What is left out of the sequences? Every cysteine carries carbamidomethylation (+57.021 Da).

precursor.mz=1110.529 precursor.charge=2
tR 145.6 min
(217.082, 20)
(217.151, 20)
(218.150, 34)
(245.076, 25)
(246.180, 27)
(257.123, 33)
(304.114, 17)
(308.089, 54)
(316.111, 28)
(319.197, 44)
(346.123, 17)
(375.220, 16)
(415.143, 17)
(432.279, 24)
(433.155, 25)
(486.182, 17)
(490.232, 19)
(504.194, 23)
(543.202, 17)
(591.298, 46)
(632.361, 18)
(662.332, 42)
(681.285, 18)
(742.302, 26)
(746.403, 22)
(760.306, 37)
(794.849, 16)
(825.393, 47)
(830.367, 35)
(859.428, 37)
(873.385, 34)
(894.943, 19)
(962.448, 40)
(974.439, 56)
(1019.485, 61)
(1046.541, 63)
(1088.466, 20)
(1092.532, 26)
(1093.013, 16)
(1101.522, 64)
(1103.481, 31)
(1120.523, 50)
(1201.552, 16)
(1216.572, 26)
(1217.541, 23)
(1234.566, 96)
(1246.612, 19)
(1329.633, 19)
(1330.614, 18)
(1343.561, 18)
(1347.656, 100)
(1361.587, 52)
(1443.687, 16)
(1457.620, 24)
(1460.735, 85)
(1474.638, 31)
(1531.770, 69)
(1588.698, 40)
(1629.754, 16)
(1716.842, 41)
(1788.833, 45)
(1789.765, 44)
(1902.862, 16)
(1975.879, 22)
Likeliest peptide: STDEAGQALLNTGHYASEEVK
Estimated confidence: very high
PTMs: none
Formula: C93H146N26O37
Share of listed intensity explained: 60%
Species: Danio rerio
Observed mass: 2219.043 Da
Residues the ladder does not order: S1-D3, G6-Q7, S17-E18, V20-K21
Assignments: 246.180 y2, 375.220 y3, 591.298 y5, 662.332 y6, 825.393 y7, 962.448 y8, 1019.485 y9, 1120.523 y10, 1234.566 y11, 1347.656 y12, 1460.735 y13, 1531.770 y14, 1716.842 y16, 304.114 b3, 433.155 b4, 504.194 b5, 760.306 b8, 873.385 b9, 1201.552 b12, 1629.754 b16, 1103.481 y10-17, 1216.572 y11-18, 1217.541 y11-17, 1329.633 y12-18, 1330.614 y12-17, 1443.687 y13-17, 415.143 b4-18, 486.182 b5-18, 543.202 b6-18, 742.302 b8-18, 1101.522 precursor-18(2+), 217.082 internal TD, 245.076 internal DE, 257.123 internal AGQ, 316.111 internal DEA, 346.123 internal TDE
Further peaks fit a co-eluting peptide: ETTERLEDEEEINAELTAK, charge 2, m/z 1110.53; its peaks: 218.150 y2, 319.197 y3, 432.279 y4, 632.361 y6, 746.403 y7, 974.439 b8, 1246.612 y11, 1588.698 b13

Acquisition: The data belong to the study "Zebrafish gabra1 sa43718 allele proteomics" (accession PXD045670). The sample was prepared from Danio rerio. Recorded for this sample: material: whole brain homogenate. Proteolysis: trypsin. The peptides were measured on Q Exactive.